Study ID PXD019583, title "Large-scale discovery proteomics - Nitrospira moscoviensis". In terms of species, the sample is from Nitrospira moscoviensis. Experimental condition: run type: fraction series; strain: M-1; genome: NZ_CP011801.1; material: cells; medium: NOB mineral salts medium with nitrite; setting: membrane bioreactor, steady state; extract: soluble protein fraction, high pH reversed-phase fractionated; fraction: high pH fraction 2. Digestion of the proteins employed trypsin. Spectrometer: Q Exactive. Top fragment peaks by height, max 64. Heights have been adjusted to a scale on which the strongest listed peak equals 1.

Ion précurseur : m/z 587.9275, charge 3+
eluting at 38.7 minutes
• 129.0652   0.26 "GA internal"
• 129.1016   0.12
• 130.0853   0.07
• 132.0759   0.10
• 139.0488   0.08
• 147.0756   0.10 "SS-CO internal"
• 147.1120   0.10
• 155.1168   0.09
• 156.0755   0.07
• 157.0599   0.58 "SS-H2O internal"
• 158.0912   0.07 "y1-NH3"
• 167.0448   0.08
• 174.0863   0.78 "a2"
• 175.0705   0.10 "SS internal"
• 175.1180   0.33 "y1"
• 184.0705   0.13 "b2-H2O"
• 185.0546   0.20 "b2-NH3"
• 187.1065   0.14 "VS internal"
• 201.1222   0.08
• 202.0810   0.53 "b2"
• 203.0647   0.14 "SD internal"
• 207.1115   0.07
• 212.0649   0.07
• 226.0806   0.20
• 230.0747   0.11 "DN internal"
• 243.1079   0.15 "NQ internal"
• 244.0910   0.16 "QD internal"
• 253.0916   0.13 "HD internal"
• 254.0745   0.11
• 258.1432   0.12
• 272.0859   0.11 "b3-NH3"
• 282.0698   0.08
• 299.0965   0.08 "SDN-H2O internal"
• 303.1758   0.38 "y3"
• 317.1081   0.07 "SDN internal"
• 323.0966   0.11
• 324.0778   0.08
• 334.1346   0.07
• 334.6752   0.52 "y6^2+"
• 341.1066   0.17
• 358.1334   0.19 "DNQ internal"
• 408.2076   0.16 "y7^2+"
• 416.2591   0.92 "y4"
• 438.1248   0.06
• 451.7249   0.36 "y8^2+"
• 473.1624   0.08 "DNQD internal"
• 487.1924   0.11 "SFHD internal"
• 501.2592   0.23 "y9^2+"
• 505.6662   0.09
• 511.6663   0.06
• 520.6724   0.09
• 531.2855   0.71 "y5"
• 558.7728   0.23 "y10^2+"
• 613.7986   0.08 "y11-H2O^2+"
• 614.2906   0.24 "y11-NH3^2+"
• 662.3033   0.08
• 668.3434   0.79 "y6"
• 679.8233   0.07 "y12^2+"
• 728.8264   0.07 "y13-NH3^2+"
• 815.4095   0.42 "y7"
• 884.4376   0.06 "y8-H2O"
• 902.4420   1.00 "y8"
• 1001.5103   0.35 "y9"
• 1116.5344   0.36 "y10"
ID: NSSDNQDVSFHDLGAR, probability 99%
PTMs: none
Chemical formula: C71H108N24O29
Error: -6.1 ppm
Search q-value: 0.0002
Protein: Putative Lipoprotein, TraT related (NITMOv2_4833, A0A0K2GJT5)
Position in protein: 48-63
Species: Nitrospira moscoviensis
Measured neutral mass: 1760.761 Da
Order taken from the database: N1-S2, S3-D4, N5-Q6, G14-A15